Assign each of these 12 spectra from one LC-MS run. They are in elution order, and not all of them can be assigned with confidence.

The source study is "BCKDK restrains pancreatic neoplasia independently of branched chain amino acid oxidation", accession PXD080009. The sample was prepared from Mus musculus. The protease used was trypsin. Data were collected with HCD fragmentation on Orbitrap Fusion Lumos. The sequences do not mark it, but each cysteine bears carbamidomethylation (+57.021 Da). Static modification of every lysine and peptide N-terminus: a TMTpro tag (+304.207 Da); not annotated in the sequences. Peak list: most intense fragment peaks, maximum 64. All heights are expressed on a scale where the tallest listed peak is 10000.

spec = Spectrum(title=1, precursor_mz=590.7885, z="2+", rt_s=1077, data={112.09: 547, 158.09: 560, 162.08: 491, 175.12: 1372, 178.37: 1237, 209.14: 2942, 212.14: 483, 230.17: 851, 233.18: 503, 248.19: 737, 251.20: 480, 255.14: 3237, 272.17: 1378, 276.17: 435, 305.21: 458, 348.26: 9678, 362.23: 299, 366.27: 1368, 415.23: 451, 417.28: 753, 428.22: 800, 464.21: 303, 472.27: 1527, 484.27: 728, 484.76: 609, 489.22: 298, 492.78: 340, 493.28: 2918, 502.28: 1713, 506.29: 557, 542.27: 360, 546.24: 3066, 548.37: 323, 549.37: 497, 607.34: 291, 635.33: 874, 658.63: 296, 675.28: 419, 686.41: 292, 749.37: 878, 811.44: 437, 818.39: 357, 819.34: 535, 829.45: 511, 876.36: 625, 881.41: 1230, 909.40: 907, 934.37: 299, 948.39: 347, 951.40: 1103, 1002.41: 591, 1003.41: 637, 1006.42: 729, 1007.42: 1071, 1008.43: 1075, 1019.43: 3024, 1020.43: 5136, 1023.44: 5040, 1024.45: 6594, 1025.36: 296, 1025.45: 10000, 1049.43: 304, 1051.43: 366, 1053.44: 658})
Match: GGSEGGCPR (0.99)
Calculated mass: 1179.5627 Da
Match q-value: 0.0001
Protein: Stromal cell-derived factor 2-like protein 1 (Sdf2l1, Q9ESP1)
Residues the ladder does not order: G2-S3
Peak labels: y1 175.12, y2 272.17, y4 489.22, y5 546.24, y6 675.28, y8 819.34, b1 362.23, b3 506.29, b4 635.33, b6 749.37, b7 909.40, y1-NH3 158.09, y2-NH3 255.14, a4 607.34, a7 881.41, imm. R-NH3 112.09, cleaved tag 305.21

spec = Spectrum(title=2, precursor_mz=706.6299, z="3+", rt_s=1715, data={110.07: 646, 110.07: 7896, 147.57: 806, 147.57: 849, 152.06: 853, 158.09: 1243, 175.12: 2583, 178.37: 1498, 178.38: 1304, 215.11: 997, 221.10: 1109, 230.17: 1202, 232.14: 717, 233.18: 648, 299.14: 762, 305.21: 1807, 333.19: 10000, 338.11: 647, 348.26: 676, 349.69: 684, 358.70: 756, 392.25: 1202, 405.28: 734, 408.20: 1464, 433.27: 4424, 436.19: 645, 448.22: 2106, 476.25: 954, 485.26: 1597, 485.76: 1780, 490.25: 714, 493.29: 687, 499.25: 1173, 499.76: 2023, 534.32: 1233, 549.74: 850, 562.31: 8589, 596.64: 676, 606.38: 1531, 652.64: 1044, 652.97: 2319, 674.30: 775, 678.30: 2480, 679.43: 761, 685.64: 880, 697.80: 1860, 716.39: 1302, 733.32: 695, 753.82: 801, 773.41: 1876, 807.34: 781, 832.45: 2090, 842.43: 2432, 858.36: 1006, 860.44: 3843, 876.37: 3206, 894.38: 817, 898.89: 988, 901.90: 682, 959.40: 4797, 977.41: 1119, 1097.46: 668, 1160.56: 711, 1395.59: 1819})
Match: QEPGGSHM[Oxidation]S[Phospho]ETEDTGR (0.90); or QEPGGS[Phospho]HM[Oxidation]SETEDTGR (0.05)
Positional isomers that this scan does not fully resolve.
Calculated mass: 2116.8693 Da
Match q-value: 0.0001
Protein: G patch domain-containing protein 8 (Gpatch8, A2A6A1)
Residues the ladder does not order: P3-G4, M8-S9, T11-E12
Peak labels (first sequence): y1 175.12, y2 232.14, y3 333.19, y4 448.22, y6 678.30, y7 807.34, b1 433.27, b2 562.31, b4 716.39, b5 773.41, b6 860.44, b7(2+) 499.25, y1-NH3 158.09, y2-NH3 215.11, y8-H3PO4 876.37, b6-H2O 842.43, b7-H2O(2+) 490.25, a1 405.28, a2 534.32, a6 832.45, internal PGGS 299.14, internal PGGSH 436.19, imm. H 110.07, cleaved tag 305.21

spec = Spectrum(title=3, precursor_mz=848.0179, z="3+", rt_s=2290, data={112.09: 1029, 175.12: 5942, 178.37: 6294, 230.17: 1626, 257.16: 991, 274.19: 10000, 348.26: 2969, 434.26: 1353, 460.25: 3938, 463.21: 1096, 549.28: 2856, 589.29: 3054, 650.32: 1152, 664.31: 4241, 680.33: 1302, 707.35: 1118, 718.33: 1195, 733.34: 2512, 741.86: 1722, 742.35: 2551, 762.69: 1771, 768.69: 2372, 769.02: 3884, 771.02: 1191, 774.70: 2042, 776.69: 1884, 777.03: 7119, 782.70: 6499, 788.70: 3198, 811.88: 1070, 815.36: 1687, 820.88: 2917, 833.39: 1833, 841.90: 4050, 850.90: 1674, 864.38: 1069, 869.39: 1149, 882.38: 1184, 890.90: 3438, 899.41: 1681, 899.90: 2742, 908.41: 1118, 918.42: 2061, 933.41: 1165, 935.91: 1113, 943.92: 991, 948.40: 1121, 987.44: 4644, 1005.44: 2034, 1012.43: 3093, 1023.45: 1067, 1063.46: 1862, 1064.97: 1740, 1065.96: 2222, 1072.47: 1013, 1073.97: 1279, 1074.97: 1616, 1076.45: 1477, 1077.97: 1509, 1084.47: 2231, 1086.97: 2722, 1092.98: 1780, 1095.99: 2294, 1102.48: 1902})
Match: EDDAES[Phospho]GGRRS[Phospho]EAEEGEVR (0.99)
Calculated mass: 2541.0342 Da
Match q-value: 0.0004
Protein: Band 4.1-like protein 1 (Epb41l1, Q9Z2H5)
Residues the ladder does not order: A4-E5, S6-S11, E12-A13, G16-E17
Peak labels: y1 175.12, y2 274.19, y4 460.25, y5 589.29, y6 718.33, y8 918.42, b1 434.26, b2 549.28, b3 664.31, b5 864.38, y2-NH3 257.16, y9-H3PO4 987.44, y11-H3PO4(2+) 650.32, y13-H3PO4(2+) 707.35, y17-H3PO4(2+) 948.40, b6-H3PO4 933.41, b10-H3PO4(2+) 680.33, parent-H3PO4(3+) 815.36, imm. R-NH3 112.09

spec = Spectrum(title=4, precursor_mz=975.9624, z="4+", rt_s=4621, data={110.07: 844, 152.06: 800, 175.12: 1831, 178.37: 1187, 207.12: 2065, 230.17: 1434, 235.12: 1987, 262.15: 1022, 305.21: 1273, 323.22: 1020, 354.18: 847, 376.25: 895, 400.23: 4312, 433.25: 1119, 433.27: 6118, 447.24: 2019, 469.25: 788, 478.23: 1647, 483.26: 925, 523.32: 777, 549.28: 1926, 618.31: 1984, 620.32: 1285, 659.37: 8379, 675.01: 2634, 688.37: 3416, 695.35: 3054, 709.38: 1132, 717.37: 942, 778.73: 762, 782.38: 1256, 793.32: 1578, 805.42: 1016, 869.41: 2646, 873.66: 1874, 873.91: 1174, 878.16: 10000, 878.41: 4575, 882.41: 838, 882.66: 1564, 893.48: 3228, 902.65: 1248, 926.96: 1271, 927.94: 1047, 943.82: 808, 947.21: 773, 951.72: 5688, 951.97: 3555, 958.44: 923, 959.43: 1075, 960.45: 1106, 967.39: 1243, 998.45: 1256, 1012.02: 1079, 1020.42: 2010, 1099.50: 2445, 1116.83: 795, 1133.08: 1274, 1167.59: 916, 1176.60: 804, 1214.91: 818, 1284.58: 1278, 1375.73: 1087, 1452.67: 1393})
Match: EDAPPEDKESESEAKLDGETAS[Phospho]DSESR (0.50); or EDAPPEDKESESEAKLDGET[Phospho]ASDSESR (0.30)
Positional isomers that this scan does not fully resolve.
Protein: Phosphatidate cytidylyltransferase 2 (Cds2, Q99L43)
Peak labels (first sequence): y1 175.12, y2 262.15, y4 478.23, b2 549.28, b3 620.32, b4 717.37, y10-H3PO4 1020.42, cleaved tag 305.21

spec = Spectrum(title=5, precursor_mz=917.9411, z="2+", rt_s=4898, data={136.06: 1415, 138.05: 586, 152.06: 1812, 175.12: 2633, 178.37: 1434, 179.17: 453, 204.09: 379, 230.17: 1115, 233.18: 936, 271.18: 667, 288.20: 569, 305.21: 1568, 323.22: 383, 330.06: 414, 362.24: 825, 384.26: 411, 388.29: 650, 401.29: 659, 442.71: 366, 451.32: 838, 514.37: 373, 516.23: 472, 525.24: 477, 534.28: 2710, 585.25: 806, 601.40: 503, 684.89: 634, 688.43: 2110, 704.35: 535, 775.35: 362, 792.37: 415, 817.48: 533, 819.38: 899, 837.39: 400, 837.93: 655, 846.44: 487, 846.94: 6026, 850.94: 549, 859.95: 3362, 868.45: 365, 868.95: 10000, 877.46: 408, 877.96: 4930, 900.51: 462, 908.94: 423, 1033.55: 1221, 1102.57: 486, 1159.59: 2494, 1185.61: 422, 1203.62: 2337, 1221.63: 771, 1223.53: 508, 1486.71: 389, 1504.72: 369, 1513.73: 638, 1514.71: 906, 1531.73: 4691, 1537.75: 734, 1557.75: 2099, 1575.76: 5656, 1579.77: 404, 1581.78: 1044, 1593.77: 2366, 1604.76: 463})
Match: GGDTSDT[Phospho]ESSIIIR (0.60); or GGDTS[Phospho]DTESSIIIR (0.35)
Positional isomers that this scan does not fully resolve.
Protein: Nuclear autoantigen Sp-100 (Sp100, O35892)
Peak labels (first sequence): y1 175.12, y2 288.20, y3 401.29, y4 514.37, y5 601.40, y6 688.43, y7 817.48, b1 362.24, b3 534.28, b6 837.39, y2-NH3 271.18, y3-NH3 384.26, y8-H3PO4 900.51, y10-H3PO4 1102.57, y11-H3PO4 1203.62, b5-H2O 704.35, b6-H2O 819.38, b10-H3PO4 1223.53, parent-H3PO4(2+) 868.95, parent-H2O(2+) 908.94, cleaved tag 305.21

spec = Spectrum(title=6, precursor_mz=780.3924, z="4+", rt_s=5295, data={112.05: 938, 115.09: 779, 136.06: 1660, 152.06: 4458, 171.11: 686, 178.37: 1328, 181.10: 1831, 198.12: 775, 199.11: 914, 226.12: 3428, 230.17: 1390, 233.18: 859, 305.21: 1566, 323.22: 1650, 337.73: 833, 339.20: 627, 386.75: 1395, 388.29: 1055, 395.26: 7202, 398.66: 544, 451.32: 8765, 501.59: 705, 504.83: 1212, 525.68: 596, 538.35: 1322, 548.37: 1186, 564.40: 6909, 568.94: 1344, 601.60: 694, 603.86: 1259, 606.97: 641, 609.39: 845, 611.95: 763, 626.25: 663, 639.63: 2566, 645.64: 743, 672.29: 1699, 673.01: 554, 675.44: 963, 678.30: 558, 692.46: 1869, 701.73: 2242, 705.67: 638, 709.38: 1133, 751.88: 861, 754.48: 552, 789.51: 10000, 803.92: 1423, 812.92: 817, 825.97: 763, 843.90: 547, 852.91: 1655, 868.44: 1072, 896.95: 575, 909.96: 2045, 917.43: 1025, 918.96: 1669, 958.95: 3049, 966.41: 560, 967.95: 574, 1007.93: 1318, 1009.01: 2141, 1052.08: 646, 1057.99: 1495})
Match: KRDS[Phospho]ES[Phospho]ESDETPTVPQLK (0.90); or KRDS[Phospho]ESES[Phospho]DETPTVPQLK (0.05)
Positional isomers that this scan does not fully resolve.
Calculated mass: 3117.5454 Da
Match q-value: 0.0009
Protein: H/ACA ribonucleoprotein complex subunit DKC1 (Dkc1, Q9ESX5)
Residues the ladder does not order: K1-D3, S4-D9, P12-V14
Peak labels (first sequence): y1 451.32, y2 564.40, y3 692.46, y4 789.51, y4(2+) 395.26, b3(2+) 504.83, b9(3+) 601.60, b10(2+) 966.41, b11(3+) 678.30, y3-NH3 675.44, y4-NH3(2+) 386.75, b5-H3PO4(2+) 603.86, b7-H3PO4(2+) 751.88, b9-H3PO4(2+) 852.91, b10-H3PO4(2+) 917.43, b11-H3PO4(2+) 967.95, b11-H2O(2+) 1007.93, internal TP-CO 171.11, internal TP-H2O 181.10, internal PQ-CO 198.12, internal TP 199.11, internal PQ 226.12, internal PQL 339.20, cleaved tag 305.21

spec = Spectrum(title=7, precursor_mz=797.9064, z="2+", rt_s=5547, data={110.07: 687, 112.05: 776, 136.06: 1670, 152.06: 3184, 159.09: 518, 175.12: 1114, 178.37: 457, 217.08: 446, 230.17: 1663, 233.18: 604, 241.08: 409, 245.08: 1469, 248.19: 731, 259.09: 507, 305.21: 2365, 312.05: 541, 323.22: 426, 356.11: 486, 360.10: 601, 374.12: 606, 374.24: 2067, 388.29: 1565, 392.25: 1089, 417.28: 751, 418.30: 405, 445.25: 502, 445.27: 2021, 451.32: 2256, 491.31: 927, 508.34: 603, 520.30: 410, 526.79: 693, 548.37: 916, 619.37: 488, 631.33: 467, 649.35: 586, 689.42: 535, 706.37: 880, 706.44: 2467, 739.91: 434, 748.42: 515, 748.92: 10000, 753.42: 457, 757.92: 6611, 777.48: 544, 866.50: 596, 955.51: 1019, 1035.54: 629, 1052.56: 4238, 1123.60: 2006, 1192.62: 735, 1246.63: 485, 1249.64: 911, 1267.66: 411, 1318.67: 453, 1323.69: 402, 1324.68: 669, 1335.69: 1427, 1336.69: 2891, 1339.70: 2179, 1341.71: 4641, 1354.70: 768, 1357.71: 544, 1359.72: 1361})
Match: S[Phospho]APPNLWAAQR (0.99)
Calculated mass: 1593.7989 Da
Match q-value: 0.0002
Protein: Bcl2-associated agonist of cell death (Bad, Q61337)
Residues the ladder does not order: P4-L6, A8-Q10
Peak labels: y1 175.12, y4 445.25, y5 631.33, y8 955.51, y9 1052.56, y9(2+) 526.79, y10 1123.60, y9-NH3 1035.54, b2-H3PO4 445.27, b5-H3PO4 753.42, b6-H3PO4 866.50, parent-H3PO4(2+) 748.92, imm. W 159.09, cleaved tag 305.21

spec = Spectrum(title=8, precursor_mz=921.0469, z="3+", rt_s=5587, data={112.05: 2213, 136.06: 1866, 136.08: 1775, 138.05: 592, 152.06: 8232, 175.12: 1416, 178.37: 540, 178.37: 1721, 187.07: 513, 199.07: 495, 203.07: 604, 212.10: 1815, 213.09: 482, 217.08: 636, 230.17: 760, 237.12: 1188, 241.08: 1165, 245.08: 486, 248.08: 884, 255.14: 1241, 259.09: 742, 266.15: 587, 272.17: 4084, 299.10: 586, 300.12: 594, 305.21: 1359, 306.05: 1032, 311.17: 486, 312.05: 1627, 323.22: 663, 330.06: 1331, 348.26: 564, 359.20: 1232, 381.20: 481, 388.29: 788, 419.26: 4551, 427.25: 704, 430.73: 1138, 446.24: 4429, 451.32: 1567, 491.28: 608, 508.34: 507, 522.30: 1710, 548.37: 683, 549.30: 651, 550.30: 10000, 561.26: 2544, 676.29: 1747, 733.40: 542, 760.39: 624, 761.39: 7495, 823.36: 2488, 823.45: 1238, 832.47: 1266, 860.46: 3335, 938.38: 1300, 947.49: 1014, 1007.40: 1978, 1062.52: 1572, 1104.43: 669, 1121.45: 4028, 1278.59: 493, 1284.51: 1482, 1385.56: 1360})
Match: NMPNVSDSETYNS[Phospho]DFDDSSPR (0.99)
Calculated mass: 2760.1183 Da
Protein: Deoxynucleotidyltransferase terminal-interacting protein 2 (Dnttip2, Q8R2M2)
Residues the ladder does not order: P3-N4, S8-E9, T10-S13
Peak labels: y1 175.12, y2 272.17, y3 359.20, y4 446.24, y5 561.26, y6 676.29, y7 823.36, y8 938.38, b1 419.26, b2 550.30, b4 761.39, b5 860.46, b6 947.49, b7 1062.52, b9 1278.59, y2-NH3 255.14, y9-H3PO4 1007.40, y10-H3PO4 1121.45, y11-H3PO4 1284.51, y12-H3PO4 1385.56, a2 522.30, a4 733.40, a5 832.47, internal SE-H2O 199.07, internal SD 203.07, internal PN 212.10, internal SE 217.08, internal PNV 311.17, imm. Y 136.08, cleaved tag 305.21

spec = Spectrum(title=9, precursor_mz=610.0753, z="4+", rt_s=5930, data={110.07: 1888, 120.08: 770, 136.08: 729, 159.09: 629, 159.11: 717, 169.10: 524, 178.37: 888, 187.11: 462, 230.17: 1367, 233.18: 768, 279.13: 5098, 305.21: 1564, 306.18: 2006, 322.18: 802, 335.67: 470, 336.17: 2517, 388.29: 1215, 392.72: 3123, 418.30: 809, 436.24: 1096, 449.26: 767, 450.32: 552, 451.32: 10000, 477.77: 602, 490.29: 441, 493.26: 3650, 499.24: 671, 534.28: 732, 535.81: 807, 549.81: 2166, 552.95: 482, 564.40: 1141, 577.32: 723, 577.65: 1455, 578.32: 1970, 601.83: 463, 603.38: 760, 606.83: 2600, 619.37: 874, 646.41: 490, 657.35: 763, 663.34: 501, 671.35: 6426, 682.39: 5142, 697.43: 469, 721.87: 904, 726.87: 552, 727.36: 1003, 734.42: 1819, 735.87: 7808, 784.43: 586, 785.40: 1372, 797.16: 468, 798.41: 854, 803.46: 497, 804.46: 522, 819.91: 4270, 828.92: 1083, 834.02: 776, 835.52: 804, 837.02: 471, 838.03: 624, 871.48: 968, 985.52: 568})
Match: ANLMHNLGGEEVSVACK (0.99)
Calculated mass: 2436.2750 Da
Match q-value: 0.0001
Protein: Alpha-2-HS-glycoprotein (Ahsg, P29699)
Residues the ladder does not order: A1-N2
Peak labels: y1 451.32, y2(2+) 306.18, y3 682.39, b2 490.29, b3 603.38, b4 734.42, b5 871.48, b5(2+) 436.24, b6 985.52, b6(2+) 493.26, b7(2+) 549.81, b8(2+) 578.32, b9(2+) 606.83, b10(2+) 671.35, b11(2+) 735.87, b12(2+) 785.40, b13(2+) 828.92, b11-H2O(2+) 726.87, b11-NH3(2+) 727.36, b13-H2O(2+) 819.91, internal VS-CO 159.11, internal VS-H2O 169.10, internal VS 187.11, imm. H 110.07, cleaved tag 305.21

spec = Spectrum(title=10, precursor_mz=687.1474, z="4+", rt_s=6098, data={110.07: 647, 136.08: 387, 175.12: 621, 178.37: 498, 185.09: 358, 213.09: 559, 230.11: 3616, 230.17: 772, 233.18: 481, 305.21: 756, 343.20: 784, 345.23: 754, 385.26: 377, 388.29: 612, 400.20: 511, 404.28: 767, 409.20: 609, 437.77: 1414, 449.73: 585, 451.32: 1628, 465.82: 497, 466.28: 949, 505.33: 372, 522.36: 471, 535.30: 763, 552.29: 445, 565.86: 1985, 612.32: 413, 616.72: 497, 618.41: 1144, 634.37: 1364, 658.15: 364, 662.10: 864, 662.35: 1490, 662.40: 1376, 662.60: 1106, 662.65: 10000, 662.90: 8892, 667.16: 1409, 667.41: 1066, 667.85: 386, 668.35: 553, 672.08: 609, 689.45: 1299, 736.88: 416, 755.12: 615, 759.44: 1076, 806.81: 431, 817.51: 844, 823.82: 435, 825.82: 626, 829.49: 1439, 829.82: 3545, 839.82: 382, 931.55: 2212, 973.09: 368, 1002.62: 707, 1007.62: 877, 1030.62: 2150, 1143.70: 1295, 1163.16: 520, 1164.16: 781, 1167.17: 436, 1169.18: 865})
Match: TEVPS[Phospho]LKGDAEIKPLR (0.90)
Calculated mass: 2744.5659 Da
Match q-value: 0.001
Protein: Glutamate-rich protein 5 (Erich5, Q8K0S2)
Residues the ladder does not order: T1-E2, P4-S5, L6-D9, A10-E11, I12-K13, P14-L15
Peak labels: y1 175.12, y3 385.26, y5(2+) 465.82, y7(2+) 565.86, y11(3+) 616.72, b2 535.30, b3 634.37, y13-H3PO4(2+) 1007.62, b9-H3PO4(2+) 759.44, parent-H3PO4(4+) 662.65, cleaved tag 305.21, parent-H3PO4(4+) M+1 662.90

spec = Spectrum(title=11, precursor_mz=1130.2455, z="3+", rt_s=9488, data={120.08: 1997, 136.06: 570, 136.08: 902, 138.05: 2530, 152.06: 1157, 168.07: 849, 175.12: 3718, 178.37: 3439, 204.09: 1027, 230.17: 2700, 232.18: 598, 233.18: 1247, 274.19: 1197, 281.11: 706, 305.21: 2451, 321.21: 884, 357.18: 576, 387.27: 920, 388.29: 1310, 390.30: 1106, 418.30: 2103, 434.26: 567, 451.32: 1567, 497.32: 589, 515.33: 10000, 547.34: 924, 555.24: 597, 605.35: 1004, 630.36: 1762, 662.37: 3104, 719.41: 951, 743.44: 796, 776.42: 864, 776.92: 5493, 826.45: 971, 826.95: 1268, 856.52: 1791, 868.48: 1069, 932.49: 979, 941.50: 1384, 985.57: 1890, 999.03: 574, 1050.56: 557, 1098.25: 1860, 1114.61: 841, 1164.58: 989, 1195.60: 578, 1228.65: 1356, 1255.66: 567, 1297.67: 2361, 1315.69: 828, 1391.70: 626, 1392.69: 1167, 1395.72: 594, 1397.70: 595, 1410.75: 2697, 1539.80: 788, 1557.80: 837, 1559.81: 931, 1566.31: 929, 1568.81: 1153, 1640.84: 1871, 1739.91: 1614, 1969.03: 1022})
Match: LEDKDDLDVT[Phospho]ELSNEQLLDQLVR (0.75); or LEDKDDLDVTELS[Phospho]NEQLLDQLVR (0.25)
Positional isomers that this scan does not fully resolve.
Protein: Thymopoietin (Tmpo, Q3U955)
Peak labels (first sequence): y1 175.12, y2 274.19, y3 387.27, y4 515.33, y5 630.36, y6 743.44, y7 856.52, b1 418.30, b2 547.34, b3 662.37, b5(2+) 605.35, b7(2+) 719.41, b8(2+) 776.92, b9(2+) 826.45, y4-H2O 497.32, y11-NH3 1297.67, y12-NH3 1410.75, y13-NH3 1539.80, b11-H3PO4(2+) 932.49, a1 390.30, internal LDQ 357.18, cleaved tag 305.21, b9(2+) M+1 826.95

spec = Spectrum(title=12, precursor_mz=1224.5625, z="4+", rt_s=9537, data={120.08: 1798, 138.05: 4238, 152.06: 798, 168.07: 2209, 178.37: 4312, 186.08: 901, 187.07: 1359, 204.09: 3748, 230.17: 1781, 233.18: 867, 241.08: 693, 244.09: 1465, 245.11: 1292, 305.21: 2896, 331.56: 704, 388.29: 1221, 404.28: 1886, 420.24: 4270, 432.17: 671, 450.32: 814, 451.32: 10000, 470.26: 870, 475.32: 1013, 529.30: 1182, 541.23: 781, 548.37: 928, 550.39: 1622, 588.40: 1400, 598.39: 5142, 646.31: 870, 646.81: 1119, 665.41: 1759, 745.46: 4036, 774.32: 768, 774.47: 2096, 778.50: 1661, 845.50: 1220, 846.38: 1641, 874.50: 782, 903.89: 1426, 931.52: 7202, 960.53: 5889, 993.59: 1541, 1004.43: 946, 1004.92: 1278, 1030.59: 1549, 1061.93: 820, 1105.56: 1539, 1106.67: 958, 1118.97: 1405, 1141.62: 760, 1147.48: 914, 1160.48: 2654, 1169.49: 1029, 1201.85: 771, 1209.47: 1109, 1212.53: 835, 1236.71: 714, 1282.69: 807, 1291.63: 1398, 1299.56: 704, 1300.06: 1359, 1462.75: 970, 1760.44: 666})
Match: DYGPRPDADSES[Phospho]DNSDNNTIFVQGLGEGVSTDQVGEFFK (0.50); or DYGPRPDADS[Phospho]ESDNSDNNTIFVQGLGEGVSTDQVGEFFK (0.30)
Positional isomers that this scan does not fully resolve.
Peak labels (first sequence): y1 451.32, y2 598.39, y3 745.46, y4 874.50, y5 931.52, y6 1030.59, b1 420.24, b7 1105.56, b9 1291.63, b9(2+) 646.31, y7-NH3 1141.62, b13-H3PO4(2+) 846.38, b16-H3PO4(2+) 1004.43, b19-NH3(2+) 1209.47, internal GEG 244.09, internal STDQ 432.17, imm. F 120.08, cleaved tag 305.21, b9(2+) M+1 646.81